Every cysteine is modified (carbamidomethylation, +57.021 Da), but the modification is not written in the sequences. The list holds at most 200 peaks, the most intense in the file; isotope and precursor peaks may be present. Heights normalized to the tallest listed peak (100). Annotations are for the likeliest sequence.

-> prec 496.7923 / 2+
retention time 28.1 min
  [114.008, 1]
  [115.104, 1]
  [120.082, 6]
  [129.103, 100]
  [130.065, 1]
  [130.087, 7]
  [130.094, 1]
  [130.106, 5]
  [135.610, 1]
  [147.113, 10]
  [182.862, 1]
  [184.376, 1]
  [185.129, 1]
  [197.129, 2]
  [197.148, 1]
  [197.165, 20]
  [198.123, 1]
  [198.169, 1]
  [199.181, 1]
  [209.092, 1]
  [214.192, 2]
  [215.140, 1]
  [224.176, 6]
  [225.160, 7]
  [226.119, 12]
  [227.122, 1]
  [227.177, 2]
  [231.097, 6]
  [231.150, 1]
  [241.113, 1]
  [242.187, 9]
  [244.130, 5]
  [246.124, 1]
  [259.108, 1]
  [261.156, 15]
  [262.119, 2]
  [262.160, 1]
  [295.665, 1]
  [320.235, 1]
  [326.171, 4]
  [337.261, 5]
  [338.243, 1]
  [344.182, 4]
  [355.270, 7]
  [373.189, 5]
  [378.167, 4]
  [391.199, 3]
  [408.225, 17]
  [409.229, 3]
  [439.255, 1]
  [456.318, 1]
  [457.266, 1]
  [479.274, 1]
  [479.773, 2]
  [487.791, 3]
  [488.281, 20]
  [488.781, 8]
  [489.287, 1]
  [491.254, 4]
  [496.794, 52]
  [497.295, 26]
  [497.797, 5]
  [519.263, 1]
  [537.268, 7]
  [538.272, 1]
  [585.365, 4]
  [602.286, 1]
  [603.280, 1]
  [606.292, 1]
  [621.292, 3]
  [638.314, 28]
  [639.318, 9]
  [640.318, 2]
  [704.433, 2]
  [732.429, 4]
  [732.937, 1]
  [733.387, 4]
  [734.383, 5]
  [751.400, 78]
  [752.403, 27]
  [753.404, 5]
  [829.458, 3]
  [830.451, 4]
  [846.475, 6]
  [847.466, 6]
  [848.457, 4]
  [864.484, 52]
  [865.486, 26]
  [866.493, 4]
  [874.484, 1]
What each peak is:
| m/z | ion |
|---|---|
| 147.113 | y1 +K |
| 261.156 | y2 +N |
| 408.225 | y3 +F |
| 537.268 | y4 +E |
| 638.314 | y5 +T |
| 751.400 | y6 +L |
| 864.484 | y7 +L |
| 242.187 | b2 +KL |
| 355.270 | b3 +L |
| 456.318 | b4 +T |
| 585.365 | b5 +E |
| 732.429 | b6 +F |
| 846.475 | b7 +N |
| 129.103 | y1-H2O |
| 130.087 | y1-NH3 |
| 244.130 | y2-NH3 |
| 391.199 | y3-NH3 |
| 621.292 | y5-NH3 |
| 733.387 | y6-H2O |
| 847.466 | y7-NH3 |
| 224.176 | b2-H2O |
| 225.160 | b2-NH3 |
| 337.261 | b3-H2O |
| 338.243 | b3-NH3 |
| 214.192 | a2 |
| 704.433 | a6 |
| 487.791 | precursor-H2O²⁺ |
| 488.281 | precursor-NH3²⁺ |
| 496.794 | precursor²⁺ |
| 197.129 | LT-H2O internal |
| 199.181 | LL-CO internal |
| 215.140 | LT internal |
| 227.177 | LL internal |
| 231.097 | TE internal |
| 262.119 | FN internal |
| 326.171 | LTE-H2O internal |
| 344.182 | LTE internal |
| 378.167 | TEF internal |
| 457.266 | LLTE internal |
| 491.254 | LTEF internal |
| 120.082 | Imm-F |
| 262.160 | y2 iso1 |
| 409.229 | y3 iso1 |
| 488.781 | precursor-NH3²⁺ iso1 |
| 489.287 | precursor-NH3²⁺ iso2 |
| 497.295 | precursor²⁺ iso1 |
| 497.797 | precursor²⁺ iso2 |
| 538.272 | y4 iso1 |
| 639.318 | y5 iso1 |
| 640.318 | y5 iso2 |
| 752.403 | y6 iso1 |
| 753.404 | y6 iso2 |
| 865.486 | y7 iso1 |
| 866.493 | y7 iso2 |
Interpretation: KLLTEFNK
Confidence in the match: near certain, 99%
Other possibilities: none
Calculated monoisotopic mass: 991.5702 Da; Share of listed intensity explained: 88%; Backbone bonds with an ion: 7 of 7; Stretches of unproven order: none

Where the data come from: Organism(s): Homo sapiens. Ions fragmented via HCD.